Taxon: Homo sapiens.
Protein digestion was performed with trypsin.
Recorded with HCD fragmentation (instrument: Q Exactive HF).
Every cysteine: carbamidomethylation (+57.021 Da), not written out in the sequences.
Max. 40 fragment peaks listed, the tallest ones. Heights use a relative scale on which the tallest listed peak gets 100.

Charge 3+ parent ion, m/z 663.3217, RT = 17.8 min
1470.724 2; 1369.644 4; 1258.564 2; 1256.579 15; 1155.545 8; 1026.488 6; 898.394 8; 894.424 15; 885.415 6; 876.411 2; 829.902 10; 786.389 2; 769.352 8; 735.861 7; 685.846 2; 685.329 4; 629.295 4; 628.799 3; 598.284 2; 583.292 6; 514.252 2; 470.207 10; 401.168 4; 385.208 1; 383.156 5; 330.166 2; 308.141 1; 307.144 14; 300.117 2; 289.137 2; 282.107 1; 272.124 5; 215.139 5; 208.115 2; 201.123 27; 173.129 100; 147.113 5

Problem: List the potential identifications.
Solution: SLESTTLTEKEGEIYCK
Estimated probability: 0.99

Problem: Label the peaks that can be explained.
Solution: 147.113: y1, 307.144: y2, 470.207: y3, 583.292: y4, 769.352: y6, 898.394: y7, 1026.488: y8, 1155.545: y9, 1256.579: y10, 628.799: y10++, 1369.644: y11, 685.329: y11++, 1470.724: y12, 735.861: y12++, 786.389: y13++, 829.902: y14++, 894.424: y15++, 201.123: b2, 330.166: b3, 885.415: y15-H2O++, 173.129: a2, 215.139: internal TL, 629.295: y10++ 13C